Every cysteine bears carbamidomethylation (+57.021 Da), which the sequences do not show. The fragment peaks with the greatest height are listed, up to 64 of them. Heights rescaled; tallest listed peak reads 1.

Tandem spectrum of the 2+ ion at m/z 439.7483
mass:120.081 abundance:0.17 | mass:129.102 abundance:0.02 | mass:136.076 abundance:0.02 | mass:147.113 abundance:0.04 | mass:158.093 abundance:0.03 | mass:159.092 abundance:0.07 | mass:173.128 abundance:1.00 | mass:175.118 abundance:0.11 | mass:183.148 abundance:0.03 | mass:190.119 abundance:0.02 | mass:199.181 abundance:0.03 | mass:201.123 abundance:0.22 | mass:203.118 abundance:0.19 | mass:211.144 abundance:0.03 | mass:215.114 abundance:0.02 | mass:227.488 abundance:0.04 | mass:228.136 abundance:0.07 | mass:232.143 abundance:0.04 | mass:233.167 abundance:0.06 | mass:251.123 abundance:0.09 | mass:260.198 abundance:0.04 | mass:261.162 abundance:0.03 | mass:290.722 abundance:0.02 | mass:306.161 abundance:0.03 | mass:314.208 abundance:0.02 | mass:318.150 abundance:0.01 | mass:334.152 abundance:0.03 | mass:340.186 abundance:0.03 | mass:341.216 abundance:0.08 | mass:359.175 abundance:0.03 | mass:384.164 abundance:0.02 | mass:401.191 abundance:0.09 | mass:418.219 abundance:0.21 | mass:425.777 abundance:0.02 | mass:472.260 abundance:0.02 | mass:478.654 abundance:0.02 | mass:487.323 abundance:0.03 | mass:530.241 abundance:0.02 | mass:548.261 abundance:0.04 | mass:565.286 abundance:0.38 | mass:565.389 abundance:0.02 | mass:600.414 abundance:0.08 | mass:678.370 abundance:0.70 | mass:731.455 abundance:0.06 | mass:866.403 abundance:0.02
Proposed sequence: SILFWGR
Certainty: near certain, 98%
Modified residues: none | Precursor mass error: +1.2 ppm | Share of listed intensity explained: 75% | Bonds covered: 5 of 6 | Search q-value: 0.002 | Observed mass: 877.482 Da
Fragment assignments: 120.081 (Imm-F) | 158.093 (y1-NH3) | 159.092 (Imm-W) | 173.128 (a2) | 175.118 (y1) | 201.123 (b2) | 215.114 (y2-NH3) | 232.143 (y2) | 233.167 (int(LF-CO)) | 261.162 (int(LF)) | 306.161 (int(FW-CO)) | 314.208 (b3) | 334.152 (int(FW)) | 401.191 (y3-NH3) | 418.219 (y3) | 548.261 (y4-NH3) | 565.286 (y4) | 678.370 (y5)

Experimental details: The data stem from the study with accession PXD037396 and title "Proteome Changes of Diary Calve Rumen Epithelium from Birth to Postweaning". Source species: Bos taurus. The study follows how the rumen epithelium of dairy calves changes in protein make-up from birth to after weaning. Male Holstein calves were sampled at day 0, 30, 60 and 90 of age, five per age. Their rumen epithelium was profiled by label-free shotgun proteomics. Sample conditions: strain: Holstein; material: rumen epithelium. The protein sample was treated with trypsin for digestion. Tandem mass spectra were obtained on Q Exactive HF by means of HCD fragmentation.